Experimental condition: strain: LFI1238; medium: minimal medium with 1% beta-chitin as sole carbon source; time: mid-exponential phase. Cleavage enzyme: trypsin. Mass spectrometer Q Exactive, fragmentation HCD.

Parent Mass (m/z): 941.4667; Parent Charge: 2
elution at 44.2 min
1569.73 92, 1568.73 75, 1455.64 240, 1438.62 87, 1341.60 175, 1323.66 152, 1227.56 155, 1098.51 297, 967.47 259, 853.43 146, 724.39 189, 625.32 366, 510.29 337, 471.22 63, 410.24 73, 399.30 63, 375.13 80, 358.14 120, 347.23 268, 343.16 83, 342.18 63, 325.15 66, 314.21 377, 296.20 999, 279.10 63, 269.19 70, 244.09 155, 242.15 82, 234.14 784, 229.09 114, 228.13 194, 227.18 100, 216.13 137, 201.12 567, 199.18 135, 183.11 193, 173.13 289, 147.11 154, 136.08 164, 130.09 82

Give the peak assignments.
y1 = 147.11, y2 = 234.14, y3 = 347.23, y4 = 510.29, y5 = 625.32, y6 = 724.39, y7 = 853.43, y8 = 967.47, y9 = 1098.51, y10 = 1227.56, y11 = 1341.60, y12 = 1455.64, y13 = 1568.73, b2 = 201.12, b3 = 314.21, y1-NH3 = 130.09, y2-H2O = 216.13, y12-NH3 = 1438.62, b2-H2O = 183.11, b3-H2O = 296.20, a2 = 173.13, int. IL-CO = 199.18, int. IL = 227.18, int. LN = 228.13, int. NN = 229.09, int. NE = 244.09, int. DY = 279.10, int. NEV-H2O = 325.15, int. LNN = 342.18, int. NEV = 343.16, int. NNE = 358.14, int. NEM = 375.13, int. LNNE = 471.22, immonium Y = 136.08, y13 iso1 = 1569.73

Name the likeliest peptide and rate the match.
ISILNNEMNEVDYISK, probability 99%